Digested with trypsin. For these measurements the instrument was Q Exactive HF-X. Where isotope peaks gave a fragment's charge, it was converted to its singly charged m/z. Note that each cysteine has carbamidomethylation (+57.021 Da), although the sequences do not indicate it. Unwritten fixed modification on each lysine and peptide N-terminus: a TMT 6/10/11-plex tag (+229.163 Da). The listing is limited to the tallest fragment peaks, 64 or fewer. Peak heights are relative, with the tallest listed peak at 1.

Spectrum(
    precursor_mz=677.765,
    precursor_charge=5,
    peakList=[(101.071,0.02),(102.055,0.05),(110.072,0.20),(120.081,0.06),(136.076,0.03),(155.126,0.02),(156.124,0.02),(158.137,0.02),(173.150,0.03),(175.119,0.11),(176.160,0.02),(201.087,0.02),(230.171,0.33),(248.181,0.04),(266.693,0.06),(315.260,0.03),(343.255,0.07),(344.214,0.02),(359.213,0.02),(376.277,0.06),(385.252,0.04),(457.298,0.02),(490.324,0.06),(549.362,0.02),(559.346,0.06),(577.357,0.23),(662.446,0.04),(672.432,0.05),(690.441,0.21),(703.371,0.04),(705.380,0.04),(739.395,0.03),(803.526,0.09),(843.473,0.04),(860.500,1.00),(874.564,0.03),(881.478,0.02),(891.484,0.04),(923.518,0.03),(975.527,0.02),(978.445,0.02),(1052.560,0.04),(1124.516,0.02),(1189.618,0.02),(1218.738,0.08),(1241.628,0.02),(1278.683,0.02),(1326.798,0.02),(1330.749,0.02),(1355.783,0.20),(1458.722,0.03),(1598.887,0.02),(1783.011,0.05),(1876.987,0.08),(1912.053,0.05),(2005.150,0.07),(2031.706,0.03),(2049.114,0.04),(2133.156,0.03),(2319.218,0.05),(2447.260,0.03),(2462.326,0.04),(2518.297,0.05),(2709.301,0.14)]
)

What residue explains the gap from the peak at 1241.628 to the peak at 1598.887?
Peak-to-peak difference 357.259; matches lysine (K) with a TMT 6/10/11-plex tag, residue mass 357.258.

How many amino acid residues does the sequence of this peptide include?
23 residues long.

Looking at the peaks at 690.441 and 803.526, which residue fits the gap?
The residue mass of leucine or isoleucine (L/I) is 113.084, which matches the gap of 113.085.

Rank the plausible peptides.
IFSIIAEGEM(+15.99)HEAIKHEDPCAKR
How sure: 99%
Lower-ranked matches: none close

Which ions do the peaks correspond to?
[(860.500, "y5"), (230.171, "tag ion"), (577.357, "b3"), (690.441, "b4"), (110.072, "imm. H"), (175.119, "y1"), (803.526, "b5"), (343.255, "b1"), (266.693, "y2^2+"), (120.081, "imm. F"), (559.346, "b3-18"), (490.324, "b2"), (2518.297, "y18-64"), (1783.011, "y11"), (102.055, "imm. E"), (672.432, "b4-18"), (1912.053, "y12"), (662.446, "a4"), (843.473, "y5-17"), (2049.114, "y13"), (874.564, "b6"), (315.260, "a1"), (2447.260, "y17-64"), (739.395, "internal KHED"), (201.087, "internal AE"), (1241.628, "y8"), (549.362, "a3"), (975.527, "y6"), (1598.887, "y9")]

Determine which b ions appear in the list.
b1, b2, b3, b4, b5 and b6.